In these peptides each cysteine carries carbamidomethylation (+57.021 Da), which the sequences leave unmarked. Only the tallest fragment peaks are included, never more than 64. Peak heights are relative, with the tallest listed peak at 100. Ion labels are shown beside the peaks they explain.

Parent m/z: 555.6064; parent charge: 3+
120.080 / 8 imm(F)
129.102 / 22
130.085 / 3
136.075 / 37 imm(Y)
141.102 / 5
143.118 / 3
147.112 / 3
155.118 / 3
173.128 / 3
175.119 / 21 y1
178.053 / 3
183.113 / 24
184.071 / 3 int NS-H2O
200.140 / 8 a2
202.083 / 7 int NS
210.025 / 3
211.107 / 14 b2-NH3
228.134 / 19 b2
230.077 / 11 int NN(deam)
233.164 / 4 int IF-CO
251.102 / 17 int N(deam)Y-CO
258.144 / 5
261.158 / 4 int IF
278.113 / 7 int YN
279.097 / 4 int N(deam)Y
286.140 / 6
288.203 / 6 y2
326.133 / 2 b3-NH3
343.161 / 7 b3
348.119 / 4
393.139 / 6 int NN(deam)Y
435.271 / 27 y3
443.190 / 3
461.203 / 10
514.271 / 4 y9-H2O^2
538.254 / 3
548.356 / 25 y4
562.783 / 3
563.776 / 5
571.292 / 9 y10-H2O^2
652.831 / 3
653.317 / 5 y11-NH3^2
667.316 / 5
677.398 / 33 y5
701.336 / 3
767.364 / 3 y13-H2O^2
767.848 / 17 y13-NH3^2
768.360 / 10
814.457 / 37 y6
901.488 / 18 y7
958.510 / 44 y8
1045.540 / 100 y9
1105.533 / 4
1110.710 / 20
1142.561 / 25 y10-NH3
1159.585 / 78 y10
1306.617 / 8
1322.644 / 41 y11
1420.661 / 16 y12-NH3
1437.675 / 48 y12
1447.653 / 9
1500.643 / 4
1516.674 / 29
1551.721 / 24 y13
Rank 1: LNN(deam)YNSGSHEIFLR
Estimated probability: 99%
Modified residues: deamidation on N3
Molecular formula: C73H109N21O24
Monoisotopic mass: 1663.7954 Da
Error: +1.2 ppm
Backbone bonds with an ion: 13 of 13
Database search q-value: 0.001

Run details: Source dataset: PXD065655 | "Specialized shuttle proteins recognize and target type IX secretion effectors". organism=Flavobacterium johnsoniae. Sample conditions: strain: CJ1827 (streptomycin-resistant derivative of ATCC 17061); material: cell lysate; medium: Casitone Yeast Extract (CYE); extract: anti-GFP co-immunoprecipitation after DSSO cross-linking. Enzyme: trypsin. The spectra were recorded on Q Exactive Plus. Where isotope peaks gave a fragment's charge, it was converted to its singly charged m/z.